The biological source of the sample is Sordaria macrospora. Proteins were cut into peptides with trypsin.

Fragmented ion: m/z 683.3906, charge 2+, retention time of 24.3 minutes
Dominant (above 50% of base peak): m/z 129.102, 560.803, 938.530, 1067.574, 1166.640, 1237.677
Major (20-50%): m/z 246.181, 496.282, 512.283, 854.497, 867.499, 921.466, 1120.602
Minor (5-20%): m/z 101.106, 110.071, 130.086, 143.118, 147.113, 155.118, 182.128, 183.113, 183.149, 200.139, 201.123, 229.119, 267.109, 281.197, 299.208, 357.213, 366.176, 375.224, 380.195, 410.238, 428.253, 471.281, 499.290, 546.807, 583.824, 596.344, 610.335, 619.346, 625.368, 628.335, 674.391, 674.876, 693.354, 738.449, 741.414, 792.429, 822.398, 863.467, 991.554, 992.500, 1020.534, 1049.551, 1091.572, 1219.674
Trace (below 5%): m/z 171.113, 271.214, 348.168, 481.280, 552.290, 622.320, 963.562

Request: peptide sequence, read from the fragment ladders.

For precursor m/z 683.3906 and charge 2+: neutral mass 1364.767 Da.

From the C-terminus, the y series, with water plus one proton (19.018) as its origin:
y1 147.113: +128.095 = K
y2 246.181: +99.068 = V
y3 375.224: +129.043 = E
y4 512.283: +137.059 = H
y5 625.368: +113.085 = L/I
y6 738.449: +113.081 = L/I
y7 867.499: +129.050 = E
y8 938.530: +71.031 = A
y9 1067.574: +129.044 = E
y10 1166.640: +99.066 = V
y11 1237.677: +71.037 = A
Between the last y ion and the whole peptide (MH+): 128.10 = K

Reading the b ions from the N-terminus, with a proton (1.007) as the start:
b2 200.139: +199.132 = maybe A + K; order not shown
b3 299.208: +99.069 = V
b4 428.253: +129.045 = E
b5 499.290: +71.037 = A
b6 628.335: +129.045 = E
b7 741.414: +113.079 = L/I
b8 854.497: +113.083 = L/I
b9 991.554: +137.057 = H
b10 1120.602: +129.048 = E
b11 1219.674: +99.072 = V
MH+ less water exceeds the last b ion by 128.09, corresponding to K

Record: peptide KAVEAELLHEVK, matched; mass 1364.766 Da, calculated. These steps cannot tell L from I.

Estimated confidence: very strong, 99%
Fragment annotation: 101.106 is a1 | 110.071 is H immonium | 129.102 is y1-H2O | 130.086 is y1-NH3 | 143.118 is internal AV-CO | 147.113 is y1 | 171.113 is internal AV | 182.128 is b2-H2O | 183.113 is b2-NH3 | 200.139 is b2 | 201.123 is internal VE-CO | 229.119 is internal VE | 246.181 is y2 | 267.109 is internal HE | 271.214 is a3 | 281.197 is b3-H2O | 299.208 is b3 | 348.168 is internal HEV-H2O | 357.213 is y3-H2O | 366.176 is internal HEV | 375.224 is y3 | 380.195 is internal LHE | 410.238 is b4-H2O | 428.253 is b4 | 481.280 is b5-H2O | 496.282 is b9++ | 499.290 is b5 | 512.283 is y4 | 552.290 is b10-NH3++ | 560.803 is b10++ | 583.824 is y10++ | 610.335 is b11++ | 619.346 is y11++ | 625.368 is y5 | 628.335 is b6 | 674.391 is precursor-H2O++ | 674.876 is precursor-NH3++ | 738.449 is y6 | 741.414 is b7 | 854.497 is b8 | 867.499 is y7 | 938.530 is y8 | 963.562 is a9 | 991.554 is b9 | 1067.574 is y9 | 1120.602 is b10 | 1166.640 is y10 | 1219.674 is b11 | 1237.677 is y11